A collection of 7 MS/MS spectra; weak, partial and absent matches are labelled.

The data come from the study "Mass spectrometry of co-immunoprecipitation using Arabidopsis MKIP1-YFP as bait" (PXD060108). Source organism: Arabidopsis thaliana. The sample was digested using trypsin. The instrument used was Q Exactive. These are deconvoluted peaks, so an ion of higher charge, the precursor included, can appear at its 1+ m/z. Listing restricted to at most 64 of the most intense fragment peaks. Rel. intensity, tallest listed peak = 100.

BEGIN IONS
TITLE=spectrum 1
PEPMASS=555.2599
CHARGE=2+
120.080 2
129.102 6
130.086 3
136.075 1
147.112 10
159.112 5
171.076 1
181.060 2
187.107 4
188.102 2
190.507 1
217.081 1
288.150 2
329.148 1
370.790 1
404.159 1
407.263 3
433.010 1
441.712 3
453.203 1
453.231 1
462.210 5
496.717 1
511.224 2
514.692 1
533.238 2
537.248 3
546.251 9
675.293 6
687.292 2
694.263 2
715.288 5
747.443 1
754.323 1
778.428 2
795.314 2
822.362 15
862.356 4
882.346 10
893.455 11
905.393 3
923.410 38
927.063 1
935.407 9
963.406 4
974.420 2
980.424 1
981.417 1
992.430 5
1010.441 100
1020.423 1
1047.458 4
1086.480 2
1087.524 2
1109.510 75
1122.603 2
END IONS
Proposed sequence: VSTFEEFTK, carrying a sodium ion in place of a proton (+21.982 Da) at an undetermined site
Probability correct: 0.90
Fragment ions:
immonium F	120.080
y1-H2O	129.102
y1-NH3	130.086
y1	147.112
a2	159.112
b2	187.107
b3	288.150
y5-H2O^2	329.148
y7-H2O^2	453.203
y7^2	462.210
y8-H2O^2	496.717
y4	546.251
y5	675.293
a6	687.292
b6	715.288
y6	822.362
b7	862.356
y7-H2O	905.393
y7	923.410
a8	935.407
b8	963.406
y8-H2O	992.430
y8	1010.441
p	1109.510

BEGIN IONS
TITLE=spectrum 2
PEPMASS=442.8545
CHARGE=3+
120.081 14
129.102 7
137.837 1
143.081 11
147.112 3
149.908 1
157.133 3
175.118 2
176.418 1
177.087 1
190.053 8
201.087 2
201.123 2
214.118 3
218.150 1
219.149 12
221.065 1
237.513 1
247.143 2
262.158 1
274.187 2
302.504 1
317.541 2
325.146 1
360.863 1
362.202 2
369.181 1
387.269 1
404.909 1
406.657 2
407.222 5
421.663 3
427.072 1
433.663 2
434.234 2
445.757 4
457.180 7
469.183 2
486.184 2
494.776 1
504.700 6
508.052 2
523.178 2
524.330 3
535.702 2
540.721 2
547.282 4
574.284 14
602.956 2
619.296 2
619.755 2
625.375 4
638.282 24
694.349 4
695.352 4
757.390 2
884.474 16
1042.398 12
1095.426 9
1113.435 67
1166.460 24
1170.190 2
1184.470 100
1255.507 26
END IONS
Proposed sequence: no reliable match

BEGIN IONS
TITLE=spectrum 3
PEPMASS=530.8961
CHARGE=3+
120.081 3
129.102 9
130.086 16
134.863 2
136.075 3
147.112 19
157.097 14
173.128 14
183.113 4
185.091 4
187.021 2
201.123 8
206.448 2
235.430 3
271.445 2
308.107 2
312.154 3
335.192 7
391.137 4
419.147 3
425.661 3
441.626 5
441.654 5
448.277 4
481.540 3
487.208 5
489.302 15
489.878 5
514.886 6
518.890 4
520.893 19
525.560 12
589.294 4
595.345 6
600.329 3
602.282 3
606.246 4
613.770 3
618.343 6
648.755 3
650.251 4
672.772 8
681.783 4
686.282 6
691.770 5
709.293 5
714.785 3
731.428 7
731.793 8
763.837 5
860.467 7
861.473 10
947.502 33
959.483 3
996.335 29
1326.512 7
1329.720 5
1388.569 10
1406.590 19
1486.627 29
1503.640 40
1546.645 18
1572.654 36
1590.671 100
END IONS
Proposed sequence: SPYQEHTDFLSTK and a calcium ion in place of two protons (+37.947 Da), position not fixed by the fragments
Probability correct: 0.90
Fragment ions:
immonium F	120.081
y1-H2O	129.102
y1-NH3	130.086
immonium Y	136.075
y1	147.112
a2	157.097
b2	185.091
y3	335.192
y4	448.277
y5	595.345
b8	996.335
y11-H2O	1388.569
y11	1406.590
y12	1503.640
p	1590.671

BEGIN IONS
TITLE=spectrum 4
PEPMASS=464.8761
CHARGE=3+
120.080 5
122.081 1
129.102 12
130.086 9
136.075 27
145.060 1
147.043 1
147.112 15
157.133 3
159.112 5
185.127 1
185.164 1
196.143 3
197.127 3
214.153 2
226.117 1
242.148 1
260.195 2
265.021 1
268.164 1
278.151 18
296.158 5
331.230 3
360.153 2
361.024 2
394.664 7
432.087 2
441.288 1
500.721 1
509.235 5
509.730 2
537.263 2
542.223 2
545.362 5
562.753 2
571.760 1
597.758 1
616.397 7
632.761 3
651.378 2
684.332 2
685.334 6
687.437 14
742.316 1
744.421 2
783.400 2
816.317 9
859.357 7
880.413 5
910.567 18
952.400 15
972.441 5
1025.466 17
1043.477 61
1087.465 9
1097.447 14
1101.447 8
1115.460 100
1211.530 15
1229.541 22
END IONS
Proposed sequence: YSQVVSNALDMK + a calcium ion in place of two protons (+37.947 Da) (site open)
Probability correct: 0.40
Fragment ions:
y1-H2O	129.102
y1-NH3	130.086
immonium Y	136.075
y1	147.112
int(AL-CO)	157.133
int(AL)	185.127
y2	278.151
y10-H2O^2	562.753
y10^2	571.760
y7	816.317
a10	1087.465
b10-H2O	1097.447
b10	1115.460
y11-H2O	1211.530
y11	1229.541

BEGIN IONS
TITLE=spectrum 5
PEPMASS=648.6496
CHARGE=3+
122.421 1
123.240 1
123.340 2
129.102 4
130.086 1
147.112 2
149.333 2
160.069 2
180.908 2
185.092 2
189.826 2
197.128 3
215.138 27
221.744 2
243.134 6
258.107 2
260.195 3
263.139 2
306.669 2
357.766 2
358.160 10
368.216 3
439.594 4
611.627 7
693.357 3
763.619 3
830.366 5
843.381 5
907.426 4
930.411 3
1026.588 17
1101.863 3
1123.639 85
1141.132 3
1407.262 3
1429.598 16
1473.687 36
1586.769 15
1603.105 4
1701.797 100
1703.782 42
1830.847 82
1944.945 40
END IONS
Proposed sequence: IEDLSSQIQSQAAEQFK, carrying a sodium ion in place of a proton (+21.982 Da) at an undetermined site
Probability correct: 0.40
Fragment ions:
y1-H2O	129.102
y1-NH3	130.086
y1	147.112
a2	215.138
b2	243.134
b3	358.160
y7	843.381
y8	930.411
y13	1473.687
y14	1586.769
y15	1701.797
y16	1830.847

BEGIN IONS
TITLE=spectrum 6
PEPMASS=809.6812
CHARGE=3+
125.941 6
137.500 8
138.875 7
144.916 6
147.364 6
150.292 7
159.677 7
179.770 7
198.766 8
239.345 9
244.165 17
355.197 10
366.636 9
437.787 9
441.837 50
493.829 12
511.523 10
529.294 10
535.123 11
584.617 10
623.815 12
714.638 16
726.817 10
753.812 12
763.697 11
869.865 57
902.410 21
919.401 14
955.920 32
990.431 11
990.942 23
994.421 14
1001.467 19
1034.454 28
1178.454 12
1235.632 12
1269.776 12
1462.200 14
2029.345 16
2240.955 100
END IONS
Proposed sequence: GESSSAAVVQDDEEVDEEGVEPK with a sodium ion in place of a proton (+21.982 Da); the site is not settled
Probability correct: 0.40
Fragment ions:
y2	244.165
y3-H2O	355.197
y5	529.294
y15^2	869.865
y8	902.410
y16^2	919.401
y18^2	990.431
y9	1001.467
y21	2240.955

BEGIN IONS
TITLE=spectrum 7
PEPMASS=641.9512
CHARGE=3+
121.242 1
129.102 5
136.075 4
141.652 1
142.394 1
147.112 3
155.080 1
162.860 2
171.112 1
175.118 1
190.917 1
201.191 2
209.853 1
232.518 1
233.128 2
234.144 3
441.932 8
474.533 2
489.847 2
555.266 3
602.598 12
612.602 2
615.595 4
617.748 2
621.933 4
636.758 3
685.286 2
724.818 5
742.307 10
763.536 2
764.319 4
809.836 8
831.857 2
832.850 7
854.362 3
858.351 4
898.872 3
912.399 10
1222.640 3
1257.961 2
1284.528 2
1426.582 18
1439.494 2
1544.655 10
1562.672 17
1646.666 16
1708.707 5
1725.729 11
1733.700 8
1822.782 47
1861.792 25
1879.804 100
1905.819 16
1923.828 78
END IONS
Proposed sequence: TPYNTLGGGANTVADGYSK, carrying a calcium ion in place of two protons (+37.947 Da) at an undetermined site
Probability correct: 0.40
Fragment ions:
y1-H2O	129.102
immonium Y	136.075
y1	147.112
a2	171.112
y2	234.144
y13^2	617.748
y15^2	724.818
y17-H2O^2	854.362
y16-H2O	1544.655
y16	1562.672
y17-NH3	1708.707
y17	1725.729
y18	1822.782
p	1923.828